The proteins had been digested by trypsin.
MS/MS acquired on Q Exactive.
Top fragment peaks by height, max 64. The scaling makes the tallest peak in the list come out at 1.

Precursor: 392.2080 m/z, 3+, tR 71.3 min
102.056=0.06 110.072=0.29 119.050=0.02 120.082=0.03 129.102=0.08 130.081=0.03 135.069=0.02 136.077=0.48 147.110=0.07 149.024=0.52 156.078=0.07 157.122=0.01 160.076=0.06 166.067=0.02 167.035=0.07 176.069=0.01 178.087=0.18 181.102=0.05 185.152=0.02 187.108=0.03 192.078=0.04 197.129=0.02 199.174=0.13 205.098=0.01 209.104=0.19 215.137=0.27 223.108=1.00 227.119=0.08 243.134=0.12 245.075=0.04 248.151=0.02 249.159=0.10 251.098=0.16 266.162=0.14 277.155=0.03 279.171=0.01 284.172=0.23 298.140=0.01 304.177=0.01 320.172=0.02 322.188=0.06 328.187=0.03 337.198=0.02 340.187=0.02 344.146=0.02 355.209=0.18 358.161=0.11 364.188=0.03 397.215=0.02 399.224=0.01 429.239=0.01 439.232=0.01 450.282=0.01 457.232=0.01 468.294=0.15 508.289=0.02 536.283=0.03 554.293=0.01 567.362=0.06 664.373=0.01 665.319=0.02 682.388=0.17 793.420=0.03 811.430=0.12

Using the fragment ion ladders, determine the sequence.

The precursor ion at m/z 392.2080 carries charge 3+, so its neutral mass is 1173.602 Da.

y ions, from the C-terminus, starting at water plus a proton (19.018):
y1 147.110: +128.092 = K
y2 284.172: +137.062 = H
y3 355.209: +71.037 = A
y4 468.294: +113.085 = L/I
y5 567.362: +99.068 = V
y6 682.388: +115.026 = D
y7 811.430: +129.042 = E
MH+ minus the last y ion: 363.18 = unidentified residues

Putting the steps together: [gap 363.18]EDVLAHK. This is not a full sequence. L stands for leucine or isoleucine, which have the same mass.

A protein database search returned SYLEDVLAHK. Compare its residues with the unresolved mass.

363.18 = SYL (calculated 363.179)
Calculated mass 1173.603 Da; observed 1173.602 Da.

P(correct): 0.99
Peak assignments: 102.06 = E immonium, 110.07 = H immonium, 129.10 = y1-H2O, 136.08 = Y immonium, 147.11 = y1, 209.10 = int AH, 223.11 = a2, 243.13 = int LE, 245.08 = int ED, 249.16 = int YL-CO, 266.16 = y2-H2O, 277.16 = int YL, 284.17 = y2, 322.19 = int LAH, 328.19 = int DVL, 337.20 = y3-H2O, 344.15 = int EDV, 355.21 = y3, 358.16 = int LED, 364.19 = b3, 397.22 = y7-H2O++, 399.22 = int DVLA, 450.28 = y4-H2O, 457.23 = int LEDV, 468.29 = y4, 567.36 = y5, 664.37 = y6-H2O, 682.39 = y6, 793.42 = y7-H2O, 811.43 = y7